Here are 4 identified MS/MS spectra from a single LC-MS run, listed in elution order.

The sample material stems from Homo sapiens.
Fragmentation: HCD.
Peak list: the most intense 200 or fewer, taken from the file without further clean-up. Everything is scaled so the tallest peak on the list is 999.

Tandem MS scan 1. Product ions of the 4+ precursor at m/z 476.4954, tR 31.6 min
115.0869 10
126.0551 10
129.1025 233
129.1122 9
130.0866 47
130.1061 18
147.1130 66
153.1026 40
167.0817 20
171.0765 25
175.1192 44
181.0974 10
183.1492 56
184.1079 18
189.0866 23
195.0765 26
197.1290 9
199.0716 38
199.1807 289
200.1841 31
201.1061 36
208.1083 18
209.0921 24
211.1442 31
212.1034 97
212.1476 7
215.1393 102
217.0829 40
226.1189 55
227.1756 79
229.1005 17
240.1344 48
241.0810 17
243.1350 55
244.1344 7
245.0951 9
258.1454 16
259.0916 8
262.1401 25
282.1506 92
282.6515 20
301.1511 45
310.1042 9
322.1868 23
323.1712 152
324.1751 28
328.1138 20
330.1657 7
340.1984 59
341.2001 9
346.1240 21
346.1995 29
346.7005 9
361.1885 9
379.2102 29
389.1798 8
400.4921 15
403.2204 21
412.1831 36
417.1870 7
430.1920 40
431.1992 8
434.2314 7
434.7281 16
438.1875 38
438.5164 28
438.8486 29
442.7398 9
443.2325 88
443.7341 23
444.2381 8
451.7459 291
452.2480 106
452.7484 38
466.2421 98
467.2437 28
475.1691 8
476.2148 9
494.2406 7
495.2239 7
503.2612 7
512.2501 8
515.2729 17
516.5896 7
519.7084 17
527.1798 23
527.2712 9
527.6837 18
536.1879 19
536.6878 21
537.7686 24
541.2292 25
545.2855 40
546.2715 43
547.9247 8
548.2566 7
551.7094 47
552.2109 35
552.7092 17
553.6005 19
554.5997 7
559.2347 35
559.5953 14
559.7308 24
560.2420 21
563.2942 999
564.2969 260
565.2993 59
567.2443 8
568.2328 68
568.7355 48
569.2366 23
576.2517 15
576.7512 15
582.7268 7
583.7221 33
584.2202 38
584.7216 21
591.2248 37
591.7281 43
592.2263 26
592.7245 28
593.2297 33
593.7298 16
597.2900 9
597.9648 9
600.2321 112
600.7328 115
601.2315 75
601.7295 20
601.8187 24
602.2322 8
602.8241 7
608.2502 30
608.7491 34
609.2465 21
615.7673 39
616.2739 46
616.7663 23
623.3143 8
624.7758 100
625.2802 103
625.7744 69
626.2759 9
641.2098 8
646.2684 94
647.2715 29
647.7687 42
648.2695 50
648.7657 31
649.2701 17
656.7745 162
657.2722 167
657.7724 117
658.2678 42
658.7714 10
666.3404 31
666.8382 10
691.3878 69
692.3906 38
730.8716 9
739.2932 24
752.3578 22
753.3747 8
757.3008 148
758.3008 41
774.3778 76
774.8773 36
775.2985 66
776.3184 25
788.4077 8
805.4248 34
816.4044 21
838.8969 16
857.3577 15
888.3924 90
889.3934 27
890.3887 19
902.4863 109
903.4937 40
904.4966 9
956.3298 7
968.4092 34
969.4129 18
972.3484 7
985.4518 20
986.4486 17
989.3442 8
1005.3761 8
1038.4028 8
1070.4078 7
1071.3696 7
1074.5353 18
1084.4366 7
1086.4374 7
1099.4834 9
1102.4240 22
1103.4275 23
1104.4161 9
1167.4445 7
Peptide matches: {"ILESEEKGDPNKPSGFR": 0.99}
Cleavages seen: 14 of 16 | Species: Homo sapiens
Peak labels:
ion	m/z
R immonium	129.11
y1	175.12
internal-PN-CO	184.11
internal-ES-CO	189.09
internal-ES-H2O	199.07
a2	199.18
a2 iso1	200.18
internal-PN	212.10
internal-LE-CO	215.14
internal-ES	217.08
b2	227.18
internal-EK-H2O	240.13
internal-EE-H2O	241.08
internal-LE	243.14
internal-EK	258.15
internal-EE	259.09
y5^2	282.15
y5^2 iso1	282.65
internal-KGD	301.15
y2	322.19
internal-ESE-H2O	328.11
internal-LES	330.17
internal-PNK	340.20
internal-PNK iso1	341.20
internal-ESE	346.12
y6^2	346.20
y6^2 iso1	346.70
y3	379.21
internal-PSGF	389.18
y7^2	403.22
internal-EKGD	430.19
internal-EKGD iso1	431.20
b8-H2O^2	434.73
y8-H2O^2	442.74
y8-NH3^2	443.23
y8-NH3^2 iso1	443.73
y8-NH3^2 iso2	444.24
y8^2	451.75
y8^2 iso1	452.25
y8^2 iso2	452.75
y4	466.24
y4 iso1	467.24
internal-ESEE	475.17
y14^3	516.59
y10^2	537.77
y5-H2O	545.29
y5-NH3	546.27
y5	563.29
y5 iso1	564.30
y5 iso2	565.30
y16^3	597.29
y11^2	601.82
y12^2	666.34
y12^2 iso1	666.84
y6	691.39
y6 iso1	692.39
y14^2	774.38
y14^2 iso1	774.88
y7-NH3	788.41
y7	805.42
y15^2	838.90
y8	902.49
y8 iso1	903.49
y8 iso2	904.50
y10	1074.54

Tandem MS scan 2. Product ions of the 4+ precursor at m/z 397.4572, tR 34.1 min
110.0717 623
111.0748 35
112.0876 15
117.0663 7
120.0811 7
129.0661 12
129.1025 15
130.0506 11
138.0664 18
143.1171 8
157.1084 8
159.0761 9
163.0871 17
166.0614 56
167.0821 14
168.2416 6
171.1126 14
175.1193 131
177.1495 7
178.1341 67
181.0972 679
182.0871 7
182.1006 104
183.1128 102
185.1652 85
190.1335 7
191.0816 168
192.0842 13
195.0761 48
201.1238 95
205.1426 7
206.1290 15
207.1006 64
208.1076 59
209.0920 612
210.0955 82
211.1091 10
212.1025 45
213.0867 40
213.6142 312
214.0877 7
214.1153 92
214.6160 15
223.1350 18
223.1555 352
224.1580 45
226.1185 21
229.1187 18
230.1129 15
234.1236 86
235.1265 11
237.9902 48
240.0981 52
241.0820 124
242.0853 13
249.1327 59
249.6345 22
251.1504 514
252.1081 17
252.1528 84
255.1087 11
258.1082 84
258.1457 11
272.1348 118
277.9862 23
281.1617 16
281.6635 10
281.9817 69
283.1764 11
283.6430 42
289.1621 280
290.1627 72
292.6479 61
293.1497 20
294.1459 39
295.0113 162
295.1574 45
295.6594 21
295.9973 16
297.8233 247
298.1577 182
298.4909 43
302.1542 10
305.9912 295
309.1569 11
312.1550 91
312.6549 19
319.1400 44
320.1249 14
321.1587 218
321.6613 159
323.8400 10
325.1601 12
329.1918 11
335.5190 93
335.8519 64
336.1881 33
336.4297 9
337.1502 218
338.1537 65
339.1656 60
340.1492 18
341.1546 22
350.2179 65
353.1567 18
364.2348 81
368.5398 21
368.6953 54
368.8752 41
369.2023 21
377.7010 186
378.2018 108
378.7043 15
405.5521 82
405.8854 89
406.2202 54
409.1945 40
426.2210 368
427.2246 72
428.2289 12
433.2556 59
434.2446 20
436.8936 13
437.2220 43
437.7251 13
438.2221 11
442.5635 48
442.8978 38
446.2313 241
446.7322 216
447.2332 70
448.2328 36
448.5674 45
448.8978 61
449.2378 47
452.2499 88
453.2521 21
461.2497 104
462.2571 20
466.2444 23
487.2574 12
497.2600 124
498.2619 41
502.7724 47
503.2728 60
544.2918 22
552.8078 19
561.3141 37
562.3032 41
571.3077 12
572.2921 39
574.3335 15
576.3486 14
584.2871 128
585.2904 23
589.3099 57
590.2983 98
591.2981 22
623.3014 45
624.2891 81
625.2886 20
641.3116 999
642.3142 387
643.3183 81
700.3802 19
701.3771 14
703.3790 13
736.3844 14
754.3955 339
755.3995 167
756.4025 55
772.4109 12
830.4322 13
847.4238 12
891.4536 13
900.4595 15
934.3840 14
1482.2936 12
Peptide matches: {"EPQEVLHIGSAHNR": 0.98}
Cleavages seen: 10 of 13 | Species: Homo sapiens
Peak labels:
ion	m/z
H immonium	110.07
H immonium iso1	111.07
R-NH3 immonium	112.09
internal-IG-CO	143.12
y1-H2O	157.11
internal-SA	159.08
internal-IG	171.11
y1	175.12
internal-EV-CO	201.12
b2-H2O	209.09
b2-H2O iso1	210.10
internal-EV-H2O	211.11
y3^2	213.61
y3^2 iso1	214.12
y3^2 iso2	214.62
internal-LH-CO	223.16
internal-LH-CO iso1	224.16
internal-PQ	226.12
internal-EV	229.12
internal-QE-CO	230.11
internal-QE-H2O	240.10
y4^2	249.13
y4^2 iso1	249.63
internal-LH	251.15
internal-HN	252.11
internal-LH iso1	252.15
internal-QE	258.11
internal-IGS	258.15
y2-NH3	272.13
y5-H2O^2	283.64
y2	289.16
y2 iso1	290.16
y5^2	292.65
y5^2 iso1	293.15
y8^3	297.82
y8^3 iso1	298.16
y8^3 iso2	298.49
y6-H2O^2	312.16
y6-H2O^2 iso1	312.65
y6^2	321.16
y6^2 iso1	321.66
y9^3	335.52
y9^3 iso1	335.85
y9^3 iso2	336.19
b3-H2O	337.15
b3-H2O iso1	338.15
internal-VLH	350.22
internal-GSAH	353.16
internal-LHI	364.23
y10^3	368.54
y7-H2O^2	368.70
y7^2	377.70
y7^2 iso1	378.20
y7^2 iso2	378.70
y3-NH3	409.19
y3	426.22
y3 iso1	427.22
y3 iso2	428.23
y8-H2O^2	437.22
y8-H2O^2 iso1	437.73
y8^2	446.23
y8^2 iso1	446.73
y8^2 iso2	447.23
y4	497.26
y4 iso1	498.26
y9^2	502.77
y9^2 iso1	503.27
b11-H2O^2	572.29
y5	584.29
y5 iso1	585.29
y6-H2O	623.30
y6-NH3	624.29
y6-NH3 iso1	625.29
y6	641.31
y6 iso1	642.31
y6 iso2	643.32
y7-H2O	736.38
y7	754.40
y7 iso1	755.40
y7 iso2	756.40
y8	891.45

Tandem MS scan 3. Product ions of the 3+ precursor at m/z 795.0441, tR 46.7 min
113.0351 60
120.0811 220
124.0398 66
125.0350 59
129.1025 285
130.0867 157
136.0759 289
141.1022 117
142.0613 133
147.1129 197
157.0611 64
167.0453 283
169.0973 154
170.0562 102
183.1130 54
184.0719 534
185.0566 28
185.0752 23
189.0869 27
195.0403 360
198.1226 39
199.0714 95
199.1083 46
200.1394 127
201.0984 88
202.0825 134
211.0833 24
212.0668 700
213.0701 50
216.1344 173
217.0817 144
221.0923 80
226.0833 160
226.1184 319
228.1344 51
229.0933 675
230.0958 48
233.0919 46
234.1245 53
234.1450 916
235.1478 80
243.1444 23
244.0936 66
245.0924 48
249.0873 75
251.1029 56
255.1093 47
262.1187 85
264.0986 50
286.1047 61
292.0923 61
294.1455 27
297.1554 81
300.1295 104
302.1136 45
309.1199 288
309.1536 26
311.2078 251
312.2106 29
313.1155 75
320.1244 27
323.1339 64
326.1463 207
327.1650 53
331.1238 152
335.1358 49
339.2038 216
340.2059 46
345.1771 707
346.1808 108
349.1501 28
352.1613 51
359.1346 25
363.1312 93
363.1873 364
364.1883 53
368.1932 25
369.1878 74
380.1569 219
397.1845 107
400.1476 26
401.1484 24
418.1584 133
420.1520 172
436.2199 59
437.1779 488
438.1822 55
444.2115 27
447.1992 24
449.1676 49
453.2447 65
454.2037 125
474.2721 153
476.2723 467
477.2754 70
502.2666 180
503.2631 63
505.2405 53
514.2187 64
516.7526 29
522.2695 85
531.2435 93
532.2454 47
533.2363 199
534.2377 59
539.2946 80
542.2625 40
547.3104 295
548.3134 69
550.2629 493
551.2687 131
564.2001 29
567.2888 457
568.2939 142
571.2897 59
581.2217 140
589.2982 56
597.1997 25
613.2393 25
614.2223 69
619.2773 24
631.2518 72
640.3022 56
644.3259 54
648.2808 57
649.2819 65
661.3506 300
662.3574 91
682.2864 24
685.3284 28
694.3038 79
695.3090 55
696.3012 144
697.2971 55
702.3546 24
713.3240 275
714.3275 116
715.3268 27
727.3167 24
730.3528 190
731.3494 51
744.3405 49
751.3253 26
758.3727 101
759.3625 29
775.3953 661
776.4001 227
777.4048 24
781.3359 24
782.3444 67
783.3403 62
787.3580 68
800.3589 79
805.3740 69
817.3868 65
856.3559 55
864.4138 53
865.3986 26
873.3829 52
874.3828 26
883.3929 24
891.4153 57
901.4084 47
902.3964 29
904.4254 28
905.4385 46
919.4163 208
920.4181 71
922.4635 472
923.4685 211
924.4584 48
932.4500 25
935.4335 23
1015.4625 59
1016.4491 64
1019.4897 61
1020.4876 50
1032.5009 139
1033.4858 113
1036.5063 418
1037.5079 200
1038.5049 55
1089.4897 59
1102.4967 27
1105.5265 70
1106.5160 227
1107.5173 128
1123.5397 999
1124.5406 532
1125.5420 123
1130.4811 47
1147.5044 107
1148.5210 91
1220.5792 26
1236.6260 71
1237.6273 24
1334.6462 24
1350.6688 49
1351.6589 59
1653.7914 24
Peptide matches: {"NNPAGLYSSENISNFNNALESK": 0.99}
Cleavages seen: 20 of 21 | Species: Homo sapiens
Peak labels:
ion	m/z
F immonium	120.08
y1-H2O	129.10
y1-NH3	130.09
Y immonium	136.08
internal-PA-CO	141.10
y1	147.11
internal-PA	169.10
internal-SN-H2O	184.07
internal-SN-H2O iso1	185.08
internal-SE-CO	189.09
internal-SE-H2O	199.07
internal-NI-CO	200.14
a2	201.10
internal-SN	202.08
b2-H2O	211.08
b2-NH3	212.07
b2-NH3 iso1	213.07
y2-H2O	216.13
internal-SE	217.08
internal-EN-H2O	226.08
internal-PAG	226.12
internal-NI	228.13
b2	229.09
b2 iso1	230.10
internal-YS-H2O	233.09
internal-NF-CO	234.12
y2	234.15
y2 iso1	235.15
internal-EN	244.09
internal-YS	251.10
internal-NF	262.12
internal-NNA	300.13
b3-NH3	309.12
internal-SEN-H2O	313.12
b3	326.15
internal-SEN	331.12
internal-PAGL	339.20
internal-PAGL iso1	340.21
y3-H2O	345.18
y3-H2O iso1	346.18
internal-SNF	349.15
y3	363.19
internal-LYS	364.19
a4	369.19
b4-NH3	380.16
b4	397.18
internal-SSEN	418.16
b5-NH3	437.18
b5-NH3 iso1	438.18
internal-SENI	444.21
internal-FNNA	447.20
b5	454.20
y4	476.27
y4 iso1	477.28
internal-PAGLY	502.27
a6	539.29
y5	547.31
y5 iso1	548.31
b6-NH3	550.26
b6-NH3 iso1	551.27
b6	567.29
b6 iso1	568.29
internal-PAGLYS	589.30
y6-NH3	644.33
y6	661.35
y6 iso1	662.36
a7	702.35
b7-NH3	713.32
b7-NH3 iso1	714.33
b7-NH3 iso2	715.33
b7	730.35
b7 iso1	731.35
y7-NH3	758.37
y7	775.40
y7 iso1	776.40
y7 iso2	777.40
b8-NH3	800.36
b8	817.39
b9	904.43
y8-NH3	905.44
y8	922.46
y8 iso1	923.47
y9-NH3	1019.49
y9-NH3 iso1	1020.49
y9	1036.51
y9 iso1	1037.51
y9 iso2	1038.50
y10-H2O	1105.53
y10-NH3	1106.52
y10-NH3 iso1	1107.52
y10	1123.54
y10 iso1	1124.54
y10 iso2	1125.54
b11-NH3	1130.48
b11	1147.50
y11	1236.63
y11 iso1	1237.63
y12	1350.67

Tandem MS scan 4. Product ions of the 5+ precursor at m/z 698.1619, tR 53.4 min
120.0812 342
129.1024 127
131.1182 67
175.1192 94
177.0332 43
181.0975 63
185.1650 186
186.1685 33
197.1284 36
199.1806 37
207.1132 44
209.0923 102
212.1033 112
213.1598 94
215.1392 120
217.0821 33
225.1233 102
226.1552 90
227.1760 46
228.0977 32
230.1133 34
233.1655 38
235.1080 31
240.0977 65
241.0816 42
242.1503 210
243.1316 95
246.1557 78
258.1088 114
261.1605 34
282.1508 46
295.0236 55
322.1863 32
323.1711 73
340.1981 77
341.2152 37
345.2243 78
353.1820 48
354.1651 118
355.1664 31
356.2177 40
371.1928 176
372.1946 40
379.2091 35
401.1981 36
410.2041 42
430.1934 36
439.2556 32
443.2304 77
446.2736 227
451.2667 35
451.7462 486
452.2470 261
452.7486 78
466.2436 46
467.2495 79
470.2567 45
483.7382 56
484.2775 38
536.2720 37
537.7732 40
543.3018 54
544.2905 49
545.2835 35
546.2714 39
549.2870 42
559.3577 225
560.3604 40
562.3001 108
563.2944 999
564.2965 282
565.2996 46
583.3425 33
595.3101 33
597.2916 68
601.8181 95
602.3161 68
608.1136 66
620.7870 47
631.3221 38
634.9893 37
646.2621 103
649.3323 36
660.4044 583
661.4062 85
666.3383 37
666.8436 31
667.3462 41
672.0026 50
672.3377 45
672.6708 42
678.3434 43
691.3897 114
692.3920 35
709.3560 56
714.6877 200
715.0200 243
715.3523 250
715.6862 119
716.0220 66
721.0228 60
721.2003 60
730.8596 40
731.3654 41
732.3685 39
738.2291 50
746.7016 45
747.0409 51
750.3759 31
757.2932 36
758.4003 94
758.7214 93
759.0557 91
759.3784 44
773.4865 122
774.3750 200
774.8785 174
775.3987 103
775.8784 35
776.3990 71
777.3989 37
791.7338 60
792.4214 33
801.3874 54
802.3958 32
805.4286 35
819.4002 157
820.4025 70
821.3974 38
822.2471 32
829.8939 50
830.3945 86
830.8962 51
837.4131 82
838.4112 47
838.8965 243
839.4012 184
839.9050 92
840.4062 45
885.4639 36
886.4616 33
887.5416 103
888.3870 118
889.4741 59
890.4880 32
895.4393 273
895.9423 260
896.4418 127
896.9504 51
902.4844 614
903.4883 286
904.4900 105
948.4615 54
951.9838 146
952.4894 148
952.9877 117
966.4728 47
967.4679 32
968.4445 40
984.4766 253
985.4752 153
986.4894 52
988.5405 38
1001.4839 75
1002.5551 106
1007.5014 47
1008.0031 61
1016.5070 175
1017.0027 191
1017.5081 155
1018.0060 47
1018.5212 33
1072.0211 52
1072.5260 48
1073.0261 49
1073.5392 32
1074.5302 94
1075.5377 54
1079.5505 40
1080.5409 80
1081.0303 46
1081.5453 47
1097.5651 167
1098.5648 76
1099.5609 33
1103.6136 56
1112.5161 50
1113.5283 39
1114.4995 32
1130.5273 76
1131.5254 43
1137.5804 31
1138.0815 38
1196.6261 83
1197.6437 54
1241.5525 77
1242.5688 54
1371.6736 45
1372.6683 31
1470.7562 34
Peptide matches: {"EPPKQSTSFLVLQEILESEEKGDPNKPSGFR": 0.90}
Cleavages seen: 19 of 30 | Species: Homo sapiens
Peak labels:
ion	m/z
F immonium	120.08
y1	175.12
internal-LV-CO	185.17
internal-LV-CO iso1	186.17
internal-IL-CO	199.18
internal-SF-CO	207.11
b2-H2O	209.09
internal-PN	212.10
internal-LV	213.16
internal-ES	217.08
internal-PK	226.16
internal-IL	227.18
internal-QE-CO	230.11
internal-FL-CO	233.17
internal-SF	235.11
internal-QE-H2O	240.10
internal-LQ	242.15
internal-QE	258.11
internal-FL	261.16
y5^2	282.15
y2	322.19
internal-PNK	340.20
internal-LQE-H2O	353.18
internal-EIL	356.22
internal-LQE	371.19
internal-LQE iso1	372.19
y3	379.21
internal-EKGD	430.19
y8-NH3^2	443.23
internal-PPKQ	451.27
y8^2	451.75
y8^2 iso1	452.25
y8^2 iso2	452.75
y4	466.24
internal-LQEI	484.28
y10^2	537.77
y5-H2O	545.28
y5-NH3	546.27
b10-H2O^2	549.29
b5-H2O	562.30
y5	563.29
y5 iso1	564.30
y5 iso2	565.30
y16^3	597.29
y11^2	601.82
y11^2 iso1	602.32
y17^3	634.99
b6-H2O	649.33
y12^2	666.34
y12^2 iso1	666.84
b6	667.35
y6	691.39
y6 iso1	692.39
y13^2	730.86
y13^2 iso1	731.37
b7-H2O	750.38
y14^2	774.38
y14^2 iso1	774.88
y7	805.43
y15-H2O^2	829.89
y15-NH3^2	830.39
y15-NH3^2 iso1	830.90
b8-H2O	837.41
b8-H2O iso1	838.41
y15^2	838.90
y15^2 iso1	839.40
y15^2 iso2	839.91
y15^2 iso3	840.41
y8-NH3	885.46
y8-NH3 iso1	886.46
y16^2	895.44
y16^2 iso1	895.94
y16^2 iso2	896.44
y16^2 iso3	896.95
y8	902.48
y8 iso1	903.49
y8 iso2	904.49
y17^2	951.98
y17^2 iso1	952.49
y17^2 iso2	952.99
b9-H2O	984.48
b9-H2O iso1	985.48
y18-H2O^2	1007.50
y18-H2O^2 iso1	1008.00
y18^2	1016.51
y18^2 iso1	1017.00
y18^2 iso2	1017.51
y18^2 iso3	1018.01
y19-NH3^2	1072.02
y19-NH3^2 iso1	1072.53
y19-NH3^2 iso2	1073.03
y10	1074.53
y10 iso1	1075.54
y19^2	1080.54
b10-H2O	1097.57
b10-H2O iso1	1098.56
b10-H2O iso2	1099.56
b11-H2O	1196.63